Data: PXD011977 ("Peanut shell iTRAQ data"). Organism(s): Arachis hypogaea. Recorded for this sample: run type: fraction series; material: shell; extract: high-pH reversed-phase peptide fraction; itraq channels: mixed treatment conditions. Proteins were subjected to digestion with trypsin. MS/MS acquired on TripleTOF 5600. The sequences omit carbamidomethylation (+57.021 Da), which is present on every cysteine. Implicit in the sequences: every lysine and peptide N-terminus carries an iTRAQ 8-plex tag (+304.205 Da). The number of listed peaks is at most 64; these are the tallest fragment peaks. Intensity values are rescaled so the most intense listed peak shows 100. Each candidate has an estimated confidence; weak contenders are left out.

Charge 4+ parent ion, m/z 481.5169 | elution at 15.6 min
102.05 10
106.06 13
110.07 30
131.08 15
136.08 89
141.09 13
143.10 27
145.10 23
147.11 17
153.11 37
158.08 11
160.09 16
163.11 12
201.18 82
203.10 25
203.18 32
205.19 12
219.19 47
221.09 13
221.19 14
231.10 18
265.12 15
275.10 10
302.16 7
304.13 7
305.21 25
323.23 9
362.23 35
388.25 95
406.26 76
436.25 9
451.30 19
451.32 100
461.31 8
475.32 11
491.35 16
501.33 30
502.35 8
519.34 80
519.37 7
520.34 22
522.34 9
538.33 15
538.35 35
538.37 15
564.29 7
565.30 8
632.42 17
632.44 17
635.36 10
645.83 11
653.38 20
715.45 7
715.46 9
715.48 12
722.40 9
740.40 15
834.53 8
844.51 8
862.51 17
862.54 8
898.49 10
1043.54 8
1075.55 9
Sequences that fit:
#1 TIITEYGTSDSK: 99%
Modifications: only the fixed ones | Share of listed intensity explained: 47% | Bond coverage: 9 of 11 | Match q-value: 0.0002 | Precursor neutral mass: 1922.038 Da | Residues the ladder does not order: T4-E5, G7-T8
Annotated peaks: 451.32 -> y1 +K | 538.35 -> y2 +S | 653.38 -> y3 +D | 740.40 -> y4 +S | 898.49 -> y6 +GT | 406.26 -> b1 +T | 519.34 -> b2 +I | 632.44 -> b3 +I | 862.51 -> b5 +TE | 520.34 -> y2-18 | 635.36 -> y3-18 | 722.40 -> y4-18 | 1043.54 -> y7-18 | 501.33 -> b2-18 | 715.46 -> b4-18 | 844.51 -> b5-18 | 491.35 -> a2 | 834.53 -> a5 | 203.10 -> internal-TE-28 | 221.09 -> internal-YG | 231.10 -> internal-TE | 102.05 -> imm. E | 136.08 -> imm. Y | 305.21 -> intact tag